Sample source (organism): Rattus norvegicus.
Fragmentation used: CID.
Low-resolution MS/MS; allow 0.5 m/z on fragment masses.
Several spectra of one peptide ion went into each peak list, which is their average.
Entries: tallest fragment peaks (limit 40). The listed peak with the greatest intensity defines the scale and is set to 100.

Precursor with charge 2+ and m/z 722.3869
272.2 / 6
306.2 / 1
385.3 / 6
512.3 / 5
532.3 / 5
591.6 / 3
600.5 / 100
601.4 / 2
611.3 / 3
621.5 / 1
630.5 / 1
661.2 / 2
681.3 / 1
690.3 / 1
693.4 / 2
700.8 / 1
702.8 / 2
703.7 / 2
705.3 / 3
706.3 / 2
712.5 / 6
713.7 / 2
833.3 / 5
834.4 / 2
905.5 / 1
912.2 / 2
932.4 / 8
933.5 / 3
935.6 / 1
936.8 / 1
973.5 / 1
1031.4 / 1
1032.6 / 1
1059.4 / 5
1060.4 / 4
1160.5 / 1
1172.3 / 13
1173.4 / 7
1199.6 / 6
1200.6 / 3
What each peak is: y2 +PR (272.2); y4 +FL (532.3); y7 +DGE (833.3); y8 +V (932.4); y11 +PAV (1199.6); y11^2 (600.5); b5 (512.3); b6 +V (611.3); b10 (1059.4); b11 +L (1172.3); y7+i (834.4); y8+i (933.5); b10+i (1060.4); b11+i (1173.4); y11+i (1200.6)
Putative peptide: MIPAVVDGEFLPR
Certainty: 99%
Other possibilities: none found
Modified residues: none
Chemical formula: C66H106N16O18S
Calculated monoisotopic mass: 1442.7592 Da
Protein: Acylcarnitine hydrolase (Ces2c, O70631)
Residues: 311-323